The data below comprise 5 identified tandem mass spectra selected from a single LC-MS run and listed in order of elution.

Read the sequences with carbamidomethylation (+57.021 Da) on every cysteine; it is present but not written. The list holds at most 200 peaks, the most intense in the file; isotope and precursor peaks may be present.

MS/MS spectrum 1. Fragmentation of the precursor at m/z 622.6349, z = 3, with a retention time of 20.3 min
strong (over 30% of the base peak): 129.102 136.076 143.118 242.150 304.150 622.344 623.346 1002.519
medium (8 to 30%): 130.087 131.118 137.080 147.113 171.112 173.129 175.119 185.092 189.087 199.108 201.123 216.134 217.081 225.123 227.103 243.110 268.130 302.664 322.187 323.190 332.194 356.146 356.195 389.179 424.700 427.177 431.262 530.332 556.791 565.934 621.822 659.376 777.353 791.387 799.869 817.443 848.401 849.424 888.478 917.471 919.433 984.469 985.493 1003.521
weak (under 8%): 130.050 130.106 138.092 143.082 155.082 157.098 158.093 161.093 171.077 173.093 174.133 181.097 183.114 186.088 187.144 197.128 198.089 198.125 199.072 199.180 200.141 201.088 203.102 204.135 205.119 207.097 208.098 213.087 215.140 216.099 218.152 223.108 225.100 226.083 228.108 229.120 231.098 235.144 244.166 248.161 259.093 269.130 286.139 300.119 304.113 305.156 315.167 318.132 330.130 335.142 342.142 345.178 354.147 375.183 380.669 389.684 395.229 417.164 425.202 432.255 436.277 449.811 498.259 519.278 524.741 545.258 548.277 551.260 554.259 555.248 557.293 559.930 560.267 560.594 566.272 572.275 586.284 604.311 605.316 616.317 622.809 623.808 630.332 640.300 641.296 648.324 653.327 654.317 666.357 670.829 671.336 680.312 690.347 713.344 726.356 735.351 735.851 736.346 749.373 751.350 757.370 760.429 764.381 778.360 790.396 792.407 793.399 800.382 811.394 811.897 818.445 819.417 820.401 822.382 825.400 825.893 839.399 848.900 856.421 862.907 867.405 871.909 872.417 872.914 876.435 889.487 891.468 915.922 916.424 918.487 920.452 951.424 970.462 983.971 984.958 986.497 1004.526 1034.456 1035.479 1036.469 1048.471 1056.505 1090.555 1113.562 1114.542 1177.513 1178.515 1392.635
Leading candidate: AVPEEAVNHAAEESKPST (prob. 99%)
Error: +1.4 ppm; Share of listed intensity explained: 17%; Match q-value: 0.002
Fragment assignments:
207.097,y2
304.150,y3
519.278,y5
648.324,y6
777.353,y7
389.179,y7^2+
848.401,y8
424.700,y8^2+
919.433,y9
1056.505,y10
670.829,y13^2+
735.351,y14^2+
799.869,y15^2+
565.934,y16^3+
171.112,b2
189.087,y2-H2O
286.139,y3-H2O
380.669,y7-NH3^2+
839.399,y16-H2O^2+
143.118,a2
305.156,y3 13C
389.684,y7^2+ 13C
425.202,y8^2+ 13C
566.272,y16^3+ 13C
671.336,y13^2+ 13C
735.851,y14^2+ 13C
736.346,y14^2+ 13C2
778.360,y7 13C

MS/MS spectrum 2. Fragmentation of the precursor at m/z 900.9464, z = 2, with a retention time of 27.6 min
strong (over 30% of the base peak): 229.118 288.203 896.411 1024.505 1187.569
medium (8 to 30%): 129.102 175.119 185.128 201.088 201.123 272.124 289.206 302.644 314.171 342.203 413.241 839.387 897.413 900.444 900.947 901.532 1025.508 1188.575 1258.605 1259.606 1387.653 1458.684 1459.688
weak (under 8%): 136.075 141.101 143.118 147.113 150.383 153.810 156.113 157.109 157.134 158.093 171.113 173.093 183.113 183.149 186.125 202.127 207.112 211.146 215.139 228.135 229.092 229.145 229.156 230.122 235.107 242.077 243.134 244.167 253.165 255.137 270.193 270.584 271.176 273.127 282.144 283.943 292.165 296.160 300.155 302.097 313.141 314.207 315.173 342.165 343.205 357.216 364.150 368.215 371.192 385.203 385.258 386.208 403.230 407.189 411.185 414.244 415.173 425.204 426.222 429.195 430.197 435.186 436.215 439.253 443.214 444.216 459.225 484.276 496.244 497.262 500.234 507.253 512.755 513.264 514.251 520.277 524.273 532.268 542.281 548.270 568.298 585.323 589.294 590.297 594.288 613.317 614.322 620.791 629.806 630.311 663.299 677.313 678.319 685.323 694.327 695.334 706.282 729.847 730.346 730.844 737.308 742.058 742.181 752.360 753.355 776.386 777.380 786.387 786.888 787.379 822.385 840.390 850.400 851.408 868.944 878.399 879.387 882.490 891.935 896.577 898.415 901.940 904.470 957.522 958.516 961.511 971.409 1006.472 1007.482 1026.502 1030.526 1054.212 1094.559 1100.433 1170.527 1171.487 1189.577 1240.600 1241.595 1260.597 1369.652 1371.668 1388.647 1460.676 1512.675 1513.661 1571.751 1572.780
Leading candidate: VEIAEAYKGSYGEDLR via the M+1 peak (prob. 99%)
Share of listed intensity explained: 78%; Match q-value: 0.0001
Fragment assignments:
175.119,y1
288.203,y2
403.230,y3
532.268,y4
589.294,y5
752.360,y6
839.387,y7
896.411,y8
1024.505,y9
512.755,y9^2+
1187.569,y10
594.288,y10^2+
1258.605,y11
629.806,y11^2+
1387.653,y12
694.327,y12^2+
1458.684,y13
729.847,y13^2+
786.387,y14^2+
229.118,b2
342.203,b3
413.241,b4
542.281,b5
613.317,b6
776.386,b7
904.470,b8
1512.675,b14
157.109,y1-H2O
158.093,y1-NH3
270.193,y2-H2O
271.176,y2-NH3
878.399,y8-H2O
879.387,y8-NH3
1240.600,y11-H2O
685.323,y12-H2O^2+
777.380,y14-H2O^2+
524.273,b5-H2O
1030.526,b10-H2O
201.123,a2
314.207,a3
585.323,a6
891.935,precursor-NH3^2+
900.444,precursor^2+
157.134,IA-CO internal
173.093,AE-CO internal
185.128,IA internal
186.125,KG internal
201.088,AE internal
207.112,AY-CO internal
215.139,EI-CO internal
235.107,AY internal
243.134,EI internal
272.124,AEA internal
292.165,YK internal
296.160,EIA-H2O internal
302.097,GED internal
314.171,EIA internal
364.150,EAY internal
435.186,AEAY internal
443.214,EIAE internal
136.075,immonium Y
202.127,a2 13C
230.122,b2 13C
273.127,AEA internal 13C
289.206,y2 13C
315.173,EIA internal 13C
343.205,b3 13C
414.244,b4 13C
444.216,EIAE internal 13C
590.297,y5 13C
614.322,b6 13C
630.311,y11^2+ 13C
730.346,y13^2+ 13C
730.844,y13^2+ 13C2
786.888,y14^2+ 13C
840.390,y7 13C
897.413,y8 13C
898.415,y8 13C2
900.947,precursor^2+ 13C
1025.508,y9 13C
1188.575,y10 13C
1189.577,y10 13C2
1241.595,y11-H2O 13C
1259.606,y11 13C
1388.647,y12 13C
1459.688,y13 13C

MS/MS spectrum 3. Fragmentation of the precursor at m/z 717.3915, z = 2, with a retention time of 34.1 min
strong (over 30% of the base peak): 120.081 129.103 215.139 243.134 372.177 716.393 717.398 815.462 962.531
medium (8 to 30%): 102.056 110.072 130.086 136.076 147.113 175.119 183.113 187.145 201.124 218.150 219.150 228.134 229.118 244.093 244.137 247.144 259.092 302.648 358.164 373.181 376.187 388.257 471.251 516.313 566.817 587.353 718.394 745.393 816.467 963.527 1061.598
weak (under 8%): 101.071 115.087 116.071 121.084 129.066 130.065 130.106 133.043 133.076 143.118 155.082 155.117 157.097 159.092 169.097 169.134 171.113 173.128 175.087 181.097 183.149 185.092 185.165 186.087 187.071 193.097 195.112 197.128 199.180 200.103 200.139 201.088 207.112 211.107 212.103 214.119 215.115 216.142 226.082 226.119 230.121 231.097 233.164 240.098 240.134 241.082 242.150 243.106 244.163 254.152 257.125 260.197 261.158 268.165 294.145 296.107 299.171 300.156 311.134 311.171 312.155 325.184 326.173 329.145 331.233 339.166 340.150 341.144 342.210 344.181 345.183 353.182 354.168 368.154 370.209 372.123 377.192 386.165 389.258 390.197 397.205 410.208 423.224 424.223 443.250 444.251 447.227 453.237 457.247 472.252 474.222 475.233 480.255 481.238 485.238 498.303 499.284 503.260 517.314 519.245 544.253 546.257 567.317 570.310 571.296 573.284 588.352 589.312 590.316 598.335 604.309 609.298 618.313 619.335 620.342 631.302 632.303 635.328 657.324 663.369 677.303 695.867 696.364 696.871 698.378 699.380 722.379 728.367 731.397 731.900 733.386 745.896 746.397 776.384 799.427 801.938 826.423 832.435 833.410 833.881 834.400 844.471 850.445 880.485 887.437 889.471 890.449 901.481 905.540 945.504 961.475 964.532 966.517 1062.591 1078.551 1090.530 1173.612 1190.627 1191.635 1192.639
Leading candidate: LEEVFVEAQGLAK via the M+1 peak (prob. 99%)
Share of listed intensity explained: 59%; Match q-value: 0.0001
Fragment assignments:
147.113,y1
218.150,y2
331.233,y3
388.257,y4
516.313,y5
587.353,y6
815.462,y8
962.531,y9
1061.598,y10
243.134,b2
372.177,b3
618.313,b5
129.103,y1-H2O
130.086,y1-NH3
200.139,y2-H2O
201.124,y2-NH3
499.284,y5-NH3
698.378,y7-H2O
945.504,y9-NH3
1173.612,y11-NH3
354.168,b3-H2O
453.237,b4-H2O
215.139,a2
344.181,a3
590.316,a5
143.118,GL-CO internal
171.113,GL internal
186.087,QG internal
200.103,AQ internal
201.088,EA internal
211.107,EV-H2O internal
219.150,VF-CO internal
229.118,EV internal
231.097,EE-CO internal
241.082,EE-H2O internal
242.150,GLA internal
247.144,VF internal
257.125,AQG internal
259.092,EE internal
299.171,QGL internal
300.156,VEA internal
311.134,EAQ-H2O internal
329.145,EAQ internal
340.150,EEV-H2O internal
358.164,EEV internal
370.209,AQGL internal
376.187,EVF internal
386.165,EAQG internal
447.227,FVEA internal
101.071,immonium Q
102.056,immonium E
120.081,immonium F
121.084,immonium F 13C
130.106,y1-H2O 13C
216.142,a2 13C
230.121,EV internal 13C
244.137,b2 13C
373.181,b3 13C
377.192,EVF internal 13C
389.258,y4 13C
517.314,y5 13C
588.352,y6 13C
699.380,y7-H2O 13C
816.467,y8 13C
963.527,y9 13C
964.532,y9 13C2

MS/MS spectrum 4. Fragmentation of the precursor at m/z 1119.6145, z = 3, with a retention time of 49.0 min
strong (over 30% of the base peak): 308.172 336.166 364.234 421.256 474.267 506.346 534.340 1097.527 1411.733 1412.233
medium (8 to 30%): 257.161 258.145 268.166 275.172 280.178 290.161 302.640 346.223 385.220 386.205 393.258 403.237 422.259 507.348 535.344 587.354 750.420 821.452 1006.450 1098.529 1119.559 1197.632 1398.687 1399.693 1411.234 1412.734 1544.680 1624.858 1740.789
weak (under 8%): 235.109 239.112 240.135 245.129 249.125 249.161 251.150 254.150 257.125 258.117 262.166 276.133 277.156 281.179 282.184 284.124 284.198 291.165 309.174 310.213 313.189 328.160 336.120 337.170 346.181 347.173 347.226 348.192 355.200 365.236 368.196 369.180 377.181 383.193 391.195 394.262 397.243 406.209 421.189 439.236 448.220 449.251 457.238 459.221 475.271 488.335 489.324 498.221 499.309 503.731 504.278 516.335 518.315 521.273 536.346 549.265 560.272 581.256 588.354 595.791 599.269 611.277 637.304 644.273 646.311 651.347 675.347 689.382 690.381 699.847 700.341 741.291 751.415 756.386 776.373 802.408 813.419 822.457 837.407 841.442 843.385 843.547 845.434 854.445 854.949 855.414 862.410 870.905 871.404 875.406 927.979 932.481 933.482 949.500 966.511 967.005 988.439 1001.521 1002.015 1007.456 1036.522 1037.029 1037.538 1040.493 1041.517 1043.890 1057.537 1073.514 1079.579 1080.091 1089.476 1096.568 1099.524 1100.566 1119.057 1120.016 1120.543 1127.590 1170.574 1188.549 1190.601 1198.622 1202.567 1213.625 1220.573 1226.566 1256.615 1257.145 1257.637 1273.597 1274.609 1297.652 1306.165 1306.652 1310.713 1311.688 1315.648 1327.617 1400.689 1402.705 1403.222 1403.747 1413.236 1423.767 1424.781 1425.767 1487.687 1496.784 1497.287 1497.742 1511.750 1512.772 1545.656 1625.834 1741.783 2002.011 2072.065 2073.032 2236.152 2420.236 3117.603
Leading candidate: LLHGIPIVSPEFRDEIDLLTFQAYIAQQK via the M+2 peak (prob. 99%)
Share of listed intensity explained: 54%; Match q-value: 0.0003
Fragment assignments:
275.172,y2
403.237,y3
474.267,y4
587.354,y5
750.420,y6
821.452,y7
949.500,y8
1096.568,y9
1197.632,y10
1310.713,y11
1423.767,y12
1256.615,y21^2+
1306.165,y22^2+
1411.234,y24^2+
364.234,b3
421.256,b4
534.340,b5
843.547,b8
966.511,b17^2+
1079.579,b19^2+
257.161,y2-H2O
258.145,y2-NH3
385.220,y3-H2O
386.205,y3-NH3
457.238,y4-NH3
932.481,y8-NH3
1297.652,y22-NH3^2+
1402.705,y24-NH3^2+
346.223,b3-H2O
516.335,b5-H2O
393.258,a4
506.346,a5
235.109,AY internal
249.125,TF internal
249.161,YI-CO internal
251.150,LH internal
257.125,QQ internal
268.166,GIP internal
276.133,FQ internal
277.156,YI internal
308.172,LHG internal
310.213,PIV internal
313.189,IAQ internal
328.160,AQQ internal
347.173,FQA internal
348.192,AYI internal
377.181,TFQ internal
397.243,PIVS internal
448.220,TFQA internal
309.174,LHG internal 13C
347.226,b3-H2O 13C
365.236,b3 13C
394.262,a4 13C
422.259,b4 13C
475.271,y4 13C
507.348,a5 13C
535.344,b5 13C
536.346,b5 13C2
588.354,y5 13C
822.457,y7 13C
933.482,y8-NH3 13C
967.005,b17^2+ 13C
1411.733,y24^2+ 13C
1412.233,y24^2+ 13C2
1412.734,y24^2+ 13C3
1424.781,y12 13C

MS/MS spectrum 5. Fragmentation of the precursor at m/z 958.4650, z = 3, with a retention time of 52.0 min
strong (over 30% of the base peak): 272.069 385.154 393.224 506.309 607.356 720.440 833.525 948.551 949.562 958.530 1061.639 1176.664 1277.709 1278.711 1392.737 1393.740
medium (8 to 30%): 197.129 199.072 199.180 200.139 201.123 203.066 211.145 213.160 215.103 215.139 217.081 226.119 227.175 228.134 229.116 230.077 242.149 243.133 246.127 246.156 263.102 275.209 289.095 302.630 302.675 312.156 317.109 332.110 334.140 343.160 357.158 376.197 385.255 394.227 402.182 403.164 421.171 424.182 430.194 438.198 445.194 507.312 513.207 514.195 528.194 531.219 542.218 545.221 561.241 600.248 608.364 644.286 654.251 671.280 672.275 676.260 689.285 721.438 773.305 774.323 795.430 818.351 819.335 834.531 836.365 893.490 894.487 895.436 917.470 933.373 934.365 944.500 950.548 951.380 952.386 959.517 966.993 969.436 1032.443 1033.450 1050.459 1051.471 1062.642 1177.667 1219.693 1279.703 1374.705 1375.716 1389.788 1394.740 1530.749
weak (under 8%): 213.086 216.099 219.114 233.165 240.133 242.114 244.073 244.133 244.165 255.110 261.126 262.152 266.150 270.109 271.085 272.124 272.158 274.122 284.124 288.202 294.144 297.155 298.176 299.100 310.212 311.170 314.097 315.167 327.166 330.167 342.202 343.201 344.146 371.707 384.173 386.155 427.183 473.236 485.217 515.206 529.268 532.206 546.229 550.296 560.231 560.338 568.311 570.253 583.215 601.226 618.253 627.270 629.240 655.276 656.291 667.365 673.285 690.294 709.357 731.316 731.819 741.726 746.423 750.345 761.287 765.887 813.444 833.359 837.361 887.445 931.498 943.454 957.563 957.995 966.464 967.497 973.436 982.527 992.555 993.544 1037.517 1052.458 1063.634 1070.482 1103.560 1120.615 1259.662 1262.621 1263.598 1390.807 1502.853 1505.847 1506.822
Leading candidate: QCIESAFDVSDNLDTDIDLLTLFAR via the M+2 peak (prob. 98%)
Share of listed intensity explained: 64%; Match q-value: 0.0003
Fragment assignments:
246.156,y2
393.224,y3
506.309,y4
607.356,y5
720.440,y6
833.525,y7
948.551,y8
1061.639,y9
1176.664,y10
1277.709,y11
1392.737,y12
289.095,b2
402.182,b3
531.219,b4
618.253,b5
689.285,b6
836.365,b7
951.380,b8
1050.459,b9
376.197,y3-NH3
1375.716,y12-NH3
271.085,b2-H2O
272.069,b2-NH3
384.173,b3-H2O
385.154,b3-NH3
513.207,b4-H2O
514.195,b4-NH3
600.248,b5-H2O
601.226,b5-NH3
671.280,b6-H2O
818.351,b7-H2O
819.335,b7-NH3
933.373,b8-H2O
934.365,b8-NH3
1032.443,b9-H2O
197.129,LT-H2O internal
199.072,ES-H2O internal
199.180,LL-CO internal
200.139,NL-CO internal
201.123,LD-CO internal
203.066,SD internal
215.103,DV internal
215.139,LT internal
217.081,ES internal
219.114,AF internal
227.175,LL internal
228.134,NL internal
229.116,LD internal
230.077,DN internal
243.133,IE internal
246.127,CI-CO internal
263.102,FD internal
274.122,CI internal
299.100,SDN-H2O internal
312.156,IES-H2O internal
314.097,DTD-H2O internal
317.109,SDN internal
330.167,IES internal
332.110,DTD internal
334.140,AFD internal
342.202,IDL internal
343.160,DNL internal
344.146,DID internal
403.164,CIE internal
421.171,SAFD internal
430.194,SDNL internal
445.194,LDTD internal
386.155,b3-NH3 13C
394.227,y3 13C
507.312,y4 13C
608.364,y5 13C
690.294,b6 13C
721.438,y6 13C
834.531,y7 13C
949.562,y8 13C
952.386,b8 13C
1033.450,b9-H2O 13C
1051.471,b9 13C
1062.642,y9 13C
1177.667,y10 13C
1278.711,y11 13C
1393.740,y12 13C
1394.740,y12 13C2

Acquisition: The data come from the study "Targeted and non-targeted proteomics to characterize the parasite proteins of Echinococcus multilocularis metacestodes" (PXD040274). Derived from Echinococcus multilocularis. Conditions of this sample: material: metacestode vesicle tissue; method: nanoLC C18, Q Exactive, data-dependent label-free. Digestion protease: trypsin. Fragmentation = HCD.